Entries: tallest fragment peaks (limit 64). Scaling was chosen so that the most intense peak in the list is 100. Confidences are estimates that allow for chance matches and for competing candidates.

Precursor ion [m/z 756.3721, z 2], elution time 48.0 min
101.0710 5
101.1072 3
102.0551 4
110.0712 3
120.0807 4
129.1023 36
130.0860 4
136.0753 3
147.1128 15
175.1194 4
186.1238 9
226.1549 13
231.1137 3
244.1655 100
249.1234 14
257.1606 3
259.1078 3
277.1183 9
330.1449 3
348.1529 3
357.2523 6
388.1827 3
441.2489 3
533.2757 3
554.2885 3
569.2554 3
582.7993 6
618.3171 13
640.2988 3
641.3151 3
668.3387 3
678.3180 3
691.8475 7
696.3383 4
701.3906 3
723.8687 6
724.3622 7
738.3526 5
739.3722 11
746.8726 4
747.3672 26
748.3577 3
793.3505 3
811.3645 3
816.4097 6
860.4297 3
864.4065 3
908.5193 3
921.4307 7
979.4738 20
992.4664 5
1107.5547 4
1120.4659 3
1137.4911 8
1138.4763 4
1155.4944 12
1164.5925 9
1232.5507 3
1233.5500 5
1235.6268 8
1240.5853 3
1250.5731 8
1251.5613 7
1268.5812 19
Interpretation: EFAGKYDNTEIPK (0.99)
Error: -0.5 ppm
Explained intensity: 80%
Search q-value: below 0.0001
Ion assignments:
- immonium K, 101.1072
- a1, 102.0551
- immonium F, 120.0807
- y1-H2O, 129.1023
- y1-NH3, 130.0860
- immonium Y, 136.0753
- y1, 147.1128
- int(GK), 186.1238
- y2-H2O, 226.1549
- y2, 244.1655
- a2, 249.1234
- int(AGK), 257.1606
- b2-H2O, 259.1078
- b2, 277.1183
- b3-H2O, 330.1449
- b3, 348.1529
- y3, 357.2523
- b5, 533.2757
- y9 2+, 554.2885
- y10 2+, 582.7993
- y11 2+, 618.3171
- a6, 668.3387
- b6-H2O, 678.3180
- y12 2+, 691.8475
- b6, 696.3383
- parent-H2O 2+, 747.3672
- b7-H2O, 793.3505
- b7, 811.3645
- y7, 816.4097
- y8, 979.4738
- b10-H2O, 1137.4911
- b10-NH3, 1138.4763
- b10, 1155.4944
- y10, 1164.5925
- y11, 1235.6268
- a11, 1240.5853
- b11-H2O, 1250.5731
- b11-NH3, 1251.5613
- b11, 1268.5812

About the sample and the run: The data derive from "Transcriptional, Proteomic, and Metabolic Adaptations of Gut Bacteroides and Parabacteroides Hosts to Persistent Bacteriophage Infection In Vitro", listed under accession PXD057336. The proteins underwent trypsin digestion. MS/MS on Orbitrap Exploris 480, fragmentation by HCD.